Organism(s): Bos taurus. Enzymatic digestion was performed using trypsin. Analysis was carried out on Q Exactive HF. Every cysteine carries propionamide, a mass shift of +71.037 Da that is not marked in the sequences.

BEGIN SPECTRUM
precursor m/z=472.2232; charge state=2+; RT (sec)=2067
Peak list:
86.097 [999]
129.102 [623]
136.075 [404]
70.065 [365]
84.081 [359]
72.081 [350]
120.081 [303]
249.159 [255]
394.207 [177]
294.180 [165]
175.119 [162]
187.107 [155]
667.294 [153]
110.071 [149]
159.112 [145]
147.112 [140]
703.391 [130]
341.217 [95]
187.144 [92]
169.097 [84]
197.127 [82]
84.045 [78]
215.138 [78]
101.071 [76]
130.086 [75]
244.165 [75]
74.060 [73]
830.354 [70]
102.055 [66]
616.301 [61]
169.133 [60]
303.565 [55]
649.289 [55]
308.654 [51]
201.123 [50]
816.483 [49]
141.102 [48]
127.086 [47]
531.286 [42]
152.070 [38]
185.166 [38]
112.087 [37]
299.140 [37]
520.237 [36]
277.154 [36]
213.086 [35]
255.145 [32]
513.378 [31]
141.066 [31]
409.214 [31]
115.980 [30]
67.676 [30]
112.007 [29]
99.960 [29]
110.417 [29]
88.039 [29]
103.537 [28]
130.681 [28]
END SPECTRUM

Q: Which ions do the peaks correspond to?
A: y1 = 147.11, y2 = 294.18, y5 = 667.29, y6 = 830.35, b2 = 277.15, y1-H2O = 129.10, y1-NH3 = 130.09, y4-H2O = 520.24, a2 = 249.16, imm E-H2O = 84.05, imm K-NH3 = 84.08, imm L/I = 86.10, imm D = 88.04, imm E = 102.06, imm F = 120.08, imm Y = 136.08

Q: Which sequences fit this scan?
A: LYEEDFK
Conf.: near certain

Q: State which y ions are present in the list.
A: y1, y2, y5 and y6.

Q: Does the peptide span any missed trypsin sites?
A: No, none.

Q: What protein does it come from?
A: Cysteine--tRNA ligase, mitochondrial (CARS2, Q2KIF8), residues 134 to 140; number of other genes with the same peptide: 1.

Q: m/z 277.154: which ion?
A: Ion: b2. m/z: 277.154. Corresponds to the first 2 residues (LY), charge 1+.